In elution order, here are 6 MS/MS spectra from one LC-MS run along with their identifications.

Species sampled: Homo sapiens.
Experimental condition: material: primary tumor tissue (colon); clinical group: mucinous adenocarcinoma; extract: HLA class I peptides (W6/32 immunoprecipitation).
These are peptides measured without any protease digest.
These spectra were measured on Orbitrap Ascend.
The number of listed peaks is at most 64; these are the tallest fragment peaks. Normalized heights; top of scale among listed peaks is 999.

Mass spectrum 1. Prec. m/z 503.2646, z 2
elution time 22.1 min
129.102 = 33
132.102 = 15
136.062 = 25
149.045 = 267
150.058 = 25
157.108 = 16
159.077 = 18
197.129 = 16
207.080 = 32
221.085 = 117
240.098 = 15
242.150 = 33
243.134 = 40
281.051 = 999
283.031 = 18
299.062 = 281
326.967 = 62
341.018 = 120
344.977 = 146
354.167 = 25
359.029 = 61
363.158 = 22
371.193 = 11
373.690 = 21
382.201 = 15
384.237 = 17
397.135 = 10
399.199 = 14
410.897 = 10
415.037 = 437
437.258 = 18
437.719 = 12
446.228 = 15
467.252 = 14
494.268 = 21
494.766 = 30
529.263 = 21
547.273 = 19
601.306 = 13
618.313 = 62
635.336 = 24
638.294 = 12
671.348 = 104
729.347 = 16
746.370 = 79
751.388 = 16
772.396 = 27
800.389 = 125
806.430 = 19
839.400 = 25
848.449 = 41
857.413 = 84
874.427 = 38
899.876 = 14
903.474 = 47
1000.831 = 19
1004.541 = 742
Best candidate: KSTETAQQL
P(correct): 0.90
Order not shown by the fragments: K1-E4
Peak assignments: y6-H2O 671.35, b8-NH3 857.41, b7 746.37, b6 618.31, y2-NH3 243.13, b8 874.43, y2-H2O 242.15, y7-H2O 772.40, b7²⁺ 373.69, b5-H2O 529.26, b5 547.27, b7-NH3 729.35, y1 132.10, b4 446.23, b8²⁺ 437.72, y3-NH3 371.19

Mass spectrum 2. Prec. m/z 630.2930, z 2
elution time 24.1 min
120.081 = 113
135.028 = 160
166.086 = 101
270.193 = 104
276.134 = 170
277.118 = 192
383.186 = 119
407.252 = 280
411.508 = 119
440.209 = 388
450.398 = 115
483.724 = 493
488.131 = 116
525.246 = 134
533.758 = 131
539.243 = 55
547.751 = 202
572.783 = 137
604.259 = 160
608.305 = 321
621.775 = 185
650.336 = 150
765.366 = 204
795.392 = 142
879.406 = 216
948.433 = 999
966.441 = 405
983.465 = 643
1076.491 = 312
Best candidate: RIHNEDNSQF
P(correct): 0.99
Order not shown by the fragments: R1-I2, N4-E5
Peak assignments: b8-H2O 948.43, b8²⁺ 483.72, b8 966.44, b7²⁺ 440.21, b9-H2O 1076.49, b3 407.25, b7 879.41, b6 765.37, b9²⁺ 547.75, y2-NH3 277.12, prec-NH3²⁺ 621.78, y2-H2O 276.13, b5 650.34, b6²⁺ 383.19, imm(F) 120.08, b2 270.19, y1 166.09, b9-NH3²⁺ 539.24

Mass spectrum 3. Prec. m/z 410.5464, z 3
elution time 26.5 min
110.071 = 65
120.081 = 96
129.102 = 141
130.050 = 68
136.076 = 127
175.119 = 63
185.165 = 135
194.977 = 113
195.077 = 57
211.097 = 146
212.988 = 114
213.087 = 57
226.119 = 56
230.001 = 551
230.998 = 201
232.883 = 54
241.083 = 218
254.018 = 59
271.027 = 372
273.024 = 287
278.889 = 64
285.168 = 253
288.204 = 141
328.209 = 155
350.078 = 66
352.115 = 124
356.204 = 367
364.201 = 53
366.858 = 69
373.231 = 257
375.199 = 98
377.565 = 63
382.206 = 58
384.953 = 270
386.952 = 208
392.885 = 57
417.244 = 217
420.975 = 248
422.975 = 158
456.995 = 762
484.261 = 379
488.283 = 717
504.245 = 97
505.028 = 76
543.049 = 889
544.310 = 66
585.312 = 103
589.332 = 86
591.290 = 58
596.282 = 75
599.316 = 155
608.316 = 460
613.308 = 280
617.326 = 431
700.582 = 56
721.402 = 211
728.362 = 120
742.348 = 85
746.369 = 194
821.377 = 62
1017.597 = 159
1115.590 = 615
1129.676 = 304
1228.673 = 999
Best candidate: RQAQEEAERL
P(correct): 0.99
Order not shown by the fragments: R1-Q2, R9-L10
Peak assignments: y4 488.28, y5 617.33, b4 484.26, b3 356.20, b5 613.31, b2 285.17, y3 417.24, y6 746.37, y5-H2O 599.32, a3 328.21, y2 288.20, y6-H2O 728.36, a5 585.31, b6 742.35, b5-NH3 596.28

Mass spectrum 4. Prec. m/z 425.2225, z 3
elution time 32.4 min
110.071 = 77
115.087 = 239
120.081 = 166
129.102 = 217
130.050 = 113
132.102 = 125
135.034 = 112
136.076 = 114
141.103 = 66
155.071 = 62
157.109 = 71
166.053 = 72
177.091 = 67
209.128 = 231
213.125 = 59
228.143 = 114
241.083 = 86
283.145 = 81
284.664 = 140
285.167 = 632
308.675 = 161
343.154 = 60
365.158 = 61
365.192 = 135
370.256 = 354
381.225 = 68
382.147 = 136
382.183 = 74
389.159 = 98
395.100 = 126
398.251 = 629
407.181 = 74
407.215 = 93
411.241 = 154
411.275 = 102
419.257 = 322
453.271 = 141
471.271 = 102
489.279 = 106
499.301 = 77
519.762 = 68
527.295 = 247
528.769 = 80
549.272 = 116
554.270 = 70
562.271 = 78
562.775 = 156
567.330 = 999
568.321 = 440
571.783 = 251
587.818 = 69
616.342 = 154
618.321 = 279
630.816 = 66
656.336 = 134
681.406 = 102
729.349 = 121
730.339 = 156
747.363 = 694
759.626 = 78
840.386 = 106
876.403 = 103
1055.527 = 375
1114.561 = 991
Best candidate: RQLEEERNSL
P(correct): 0.99
Order not shown by the fragments: R1-Q2, R7-N8
Peak assignments: y6 747.36, b2 285.17, b3 398.25, b8 1055.53, a3 370.26, y5 618.32, b9²⁺ 571.78, b4 527.30, y6-NH3 730.34, b9-H2O²⁺ 562.78, b5 656.34, y1 132.10, y6-H2O 729.35, y4 489.28, y7 876.40, y4-H2O 471.27, a4 499.30, b3-NH3 381.23

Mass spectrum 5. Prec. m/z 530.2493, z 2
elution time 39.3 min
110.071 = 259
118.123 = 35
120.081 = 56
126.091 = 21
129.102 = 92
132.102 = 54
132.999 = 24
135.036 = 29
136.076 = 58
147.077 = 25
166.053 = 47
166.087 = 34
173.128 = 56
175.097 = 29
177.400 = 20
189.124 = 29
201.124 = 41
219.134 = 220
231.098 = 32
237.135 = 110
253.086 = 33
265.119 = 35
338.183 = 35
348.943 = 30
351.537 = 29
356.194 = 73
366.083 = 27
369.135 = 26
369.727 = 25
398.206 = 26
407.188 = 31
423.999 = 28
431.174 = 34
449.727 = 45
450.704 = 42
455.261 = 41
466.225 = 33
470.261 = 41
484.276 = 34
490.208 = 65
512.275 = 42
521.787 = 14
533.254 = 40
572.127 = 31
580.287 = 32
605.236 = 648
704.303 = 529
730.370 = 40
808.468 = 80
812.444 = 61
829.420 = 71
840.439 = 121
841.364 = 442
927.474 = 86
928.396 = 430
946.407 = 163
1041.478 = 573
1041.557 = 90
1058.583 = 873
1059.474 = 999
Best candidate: RMSDDVHSL
P(correct): 0.99
Order not shown by the fragments: R1-D4
Peak assignments: b5 605.24, b6 704.30, b7 841.36, b8 928.40, imm(H) 110.07, y2 219.13, y3 356.19, b4 490.21, y1 132.10, y4 455.26, y2-H2O 201.12, y3-H2O 338.18

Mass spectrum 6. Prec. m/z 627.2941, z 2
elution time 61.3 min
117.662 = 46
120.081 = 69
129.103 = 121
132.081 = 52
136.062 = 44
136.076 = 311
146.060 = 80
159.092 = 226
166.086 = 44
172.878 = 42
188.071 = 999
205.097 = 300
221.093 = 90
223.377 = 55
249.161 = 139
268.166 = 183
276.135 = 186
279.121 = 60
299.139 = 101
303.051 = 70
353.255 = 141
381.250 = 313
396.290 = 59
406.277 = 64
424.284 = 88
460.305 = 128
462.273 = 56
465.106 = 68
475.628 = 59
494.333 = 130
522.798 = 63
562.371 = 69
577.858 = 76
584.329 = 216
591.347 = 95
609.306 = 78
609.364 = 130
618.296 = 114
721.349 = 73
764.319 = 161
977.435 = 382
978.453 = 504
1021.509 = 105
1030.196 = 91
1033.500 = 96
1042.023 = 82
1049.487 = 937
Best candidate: KLYGSGDQEAW
P(correct): 0.90
Order not shown by the fragments: K1-G4, S5-D7, Q8-E9
Peak assignments: b10 1049.49, b9 978.45, imm(Y) 136.08, y1 205.10, imm(W) 159.09, y2 276.14, prec-H2O²⁺ 618.30, b7 721.35, b4 462.27